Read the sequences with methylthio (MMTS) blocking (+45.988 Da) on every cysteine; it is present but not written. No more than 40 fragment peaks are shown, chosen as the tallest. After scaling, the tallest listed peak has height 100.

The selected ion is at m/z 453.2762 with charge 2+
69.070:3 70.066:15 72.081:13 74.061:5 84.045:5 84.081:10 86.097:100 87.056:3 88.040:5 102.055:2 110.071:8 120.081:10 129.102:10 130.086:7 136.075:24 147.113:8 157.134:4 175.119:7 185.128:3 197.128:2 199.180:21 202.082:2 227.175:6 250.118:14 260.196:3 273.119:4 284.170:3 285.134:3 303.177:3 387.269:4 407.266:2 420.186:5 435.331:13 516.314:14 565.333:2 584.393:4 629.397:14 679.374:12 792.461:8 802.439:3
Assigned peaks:
| m/z | ion |
|---|---|
| 84.081 | K-NH3 immonium |
| 86.097 | L/I immonium |
| 87.056 | N immonium |
| 120.081 | F immonium |
| 129.102 | y_1-H2O |
| 130.086 | y_1-NH3 |
| 147.113 | y_1 |
| 199.180 | a_2 |
| 202.082 | NS internal |
| 227.175 | b_2 |
| 260.196 | y_2 |
| 273.119 | NSA internal |
| 407.266 | y_3 |
| 420.186 | NSAF internal |
| 565.333 | y_5 |
| 679.374 | y_6 |
| 792.461 | y_7 |
Interpretation: ILNSAFIK (0.99)
Modified residues: none
Chemical formula: C43H72N10O11
Calculated monoisotopic mass: 904.5382 Da
Intensity explained: 56%
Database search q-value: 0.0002
Protein: SIT4-associating protein SAP190 (SAP190, P36123)
Position in protein: 21-28
Species: Saccharomyces cerevisiae

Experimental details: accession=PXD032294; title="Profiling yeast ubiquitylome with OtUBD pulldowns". The sample was sourced from Saccharomyces cerevisiae. Conditions of this sample: material: whole cell lysate, affinity pulldown eluate; medium: YPD; time: mid-exponential phase. The peptides result from digestion with trypsin. For these measurements the instrument was Q Exactive.